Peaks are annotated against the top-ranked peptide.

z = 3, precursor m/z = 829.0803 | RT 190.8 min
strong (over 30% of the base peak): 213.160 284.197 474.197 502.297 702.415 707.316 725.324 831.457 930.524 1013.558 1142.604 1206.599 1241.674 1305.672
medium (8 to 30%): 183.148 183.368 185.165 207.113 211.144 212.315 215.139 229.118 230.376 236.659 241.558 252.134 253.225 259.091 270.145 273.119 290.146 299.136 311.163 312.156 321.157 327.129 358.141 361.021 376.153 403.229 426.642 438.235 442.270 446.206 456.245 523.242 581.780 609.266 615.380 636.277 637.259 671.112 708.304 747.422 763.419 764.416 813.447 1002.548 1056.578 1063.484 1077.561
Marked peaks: 185.165 [int. IV-CO], 213.160 [int. IV], 229.118 [int. VE], 252.134 [int. PAT-H2O], 270.145 [int. PAT], 273.119 [b3], 290.146 [y2], 327.129 [b4-NH3], 358.141 [int. VEM(ox)-H2O], 376.153 [int. VEM(ox)], 403.229 [y3], 456.245 [int. PATSV], 474.197 [b5-NH3], 502.297 [y4], 615.380 [y5], 636.277 [b6-H2O], 637.259 [b6-NH3], 702.415 [y6], 707.316 [b7-H2O], 708.304 [b7-NH3], 725.324 [b7], 813.447 [y7-H2O], 831.457 [y7], 930.524 [y8], 1013.558 [y9-CH4SO], 1063.484 [b11-H2O], 1077.561 [y9], 1142.604 [y10-CH4SO], 1206.599 [y10], 1241.674 [y11-CH4SO], 1305.672 [y11]
Rank 1: QGSAFYAPATSVVEM(ox)VESIVLDR (prob. 0.99)
Modified residues: oxidation on M15
Share of listed intensity explained: 68%
Bond coverage: 12 of 22
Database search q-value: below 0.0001
From protein: Malate dehydrogenase (mdh, P80039)
Position in protein: 221-243
Taxon: Chlorobaculum tepidum
Neutral mass: 2484.219 Da

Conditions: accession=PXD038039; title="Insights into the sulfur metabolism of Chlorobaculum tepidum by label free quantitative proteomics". Organism(s): Chlorobaculum tepidum TLS. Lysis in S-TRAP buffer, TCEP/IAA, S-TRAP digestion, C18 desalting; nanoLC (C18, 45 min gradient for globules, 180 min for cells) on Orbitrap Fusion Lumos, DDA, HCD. Conditions of this sample: material: whole cell lysate; time: 40 hours post incubation. The sample was digested using trypsin. Dissociation method: HCD.